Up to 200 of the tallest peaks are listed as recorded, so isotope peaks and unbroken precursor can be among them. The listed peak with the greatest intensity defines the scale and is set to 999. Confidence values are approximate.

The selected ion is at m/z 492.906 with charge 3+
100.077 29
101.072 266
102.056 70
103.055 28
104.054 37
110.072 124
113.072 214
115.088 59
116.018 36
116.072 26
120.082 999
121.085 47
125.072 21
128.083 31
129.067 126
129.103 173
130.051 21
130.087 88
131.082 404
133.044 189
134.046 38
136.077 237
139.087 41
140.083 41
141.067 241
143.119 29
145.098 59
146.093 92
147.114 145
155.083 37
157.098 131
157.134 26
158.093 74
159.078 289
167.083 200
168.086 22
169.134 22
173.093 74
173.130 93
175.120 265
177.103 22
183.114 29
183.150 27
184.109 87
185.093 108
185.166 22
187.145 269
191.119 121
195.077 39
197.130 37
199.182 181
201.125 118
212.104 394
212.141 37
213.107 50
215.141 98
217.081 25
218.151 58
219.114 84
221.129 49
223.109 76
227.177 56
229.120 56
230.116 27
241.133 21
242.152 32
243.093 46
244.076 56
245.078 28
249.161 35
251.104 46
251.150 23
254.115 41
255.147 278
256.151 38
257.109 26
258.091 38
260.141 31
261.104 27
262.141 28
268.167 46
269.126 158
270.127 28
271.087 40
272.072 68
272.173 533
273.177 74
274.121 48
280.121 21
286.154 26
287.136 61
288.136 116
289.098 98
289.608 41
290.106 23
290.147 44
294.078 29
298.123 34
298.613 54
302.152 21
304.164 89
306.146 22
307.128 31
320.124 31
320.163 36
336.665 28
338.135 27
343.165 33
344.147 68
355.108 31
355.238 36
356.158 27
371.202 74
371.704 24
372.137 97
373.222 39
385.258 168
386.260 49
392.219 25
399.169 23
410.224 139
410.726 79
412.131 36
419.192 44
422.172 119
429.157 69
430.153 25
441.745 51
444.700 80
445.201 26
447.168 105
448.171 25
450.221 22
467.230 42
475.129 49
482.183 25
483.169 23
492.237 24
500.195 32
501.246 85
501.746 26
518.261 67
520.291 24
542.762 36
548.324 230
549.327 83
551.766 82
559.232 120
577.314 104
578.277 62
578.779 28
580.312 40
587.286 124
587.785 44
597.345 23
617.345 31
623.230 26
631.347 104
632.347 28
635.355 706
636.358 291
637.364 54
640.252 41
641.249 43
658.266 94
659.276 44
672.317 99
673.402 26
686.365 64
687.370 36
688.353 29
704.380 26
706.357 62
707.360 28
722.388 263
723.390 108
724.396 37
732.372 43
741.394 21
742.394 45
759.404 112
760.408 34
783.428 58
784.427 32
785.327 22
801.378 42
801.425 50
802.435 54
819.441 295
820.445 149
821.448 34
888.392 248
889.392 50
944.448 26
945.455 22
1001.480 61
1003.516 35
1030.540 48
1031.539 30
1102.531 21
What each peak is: 101.072 = imm(Q), 131.082 = a2, 133.044 = imm(C(cam)), 134.046 = imm(C(cam)) M+1, 136.077 = imm(Y), 141.067 = b2-H2O, 158.093 = y1-NH3, 159.078 = b2, 175.120 = y1, 255.147 = y2-NH3, 256.151 = y2-NH3 M+1, 269.126 = b3-H2O, 270.127 = b3-H2O M+1, 272.173 = y2, 273.177 = y2 M+1, 287.136 = b3, 320.124 = SSY-H2O internal, 338.135 = SSY internal, 372.137 = C[Carbamidomethyl]PN internal, 385.258 = y3, 386.260 = y3 M+1, 410.224 = y7(2+), 410.726 = y7(2+) M+1, 429.157 = b4-H2O, 447.168 = b4, 448.171 = b4 M+1, 500.195 = QC[Carbamidomethyl]PN internal, 548.324 = y4, 549.327 = y4 M+1, 617.345 = y5-H2O, 635.355 = y5, 636.358 = y5 M+1, 637.364 = y5 M+2, 640.252 = b6-H2O, 658.266 = b6, 704.380 = y6-H2O, 722.388 = y6, 723.390 = y6 M+1, 724.396 = y6 M+2, 801.425 = y7-H2O, 819.441 = y7, 820.445 = y7 M+1, 821.448 = y7 M+2, 1030.540 = y9, 1031.539 = y9 M+1
Assignment: GTQC[Carbamidomethyl]PNPSSYIPR
Est. probability: 0.99
Modifications: carbamidomethylation on C4 | Elemental formula: C62H97N19O21S | Intensity explained: 40% | Bonds covered: 10 of 12 | Neutral mass: 1475.696 Da | Residues whose order the peaks leave open: G1-T2, P5-N6

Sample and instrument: The analysed material came from Homo sapiens. Conditions of this sample: method: Q Exactive, LC-MS/MS. enzyme=trypsin. Fragmentation was done with HCD.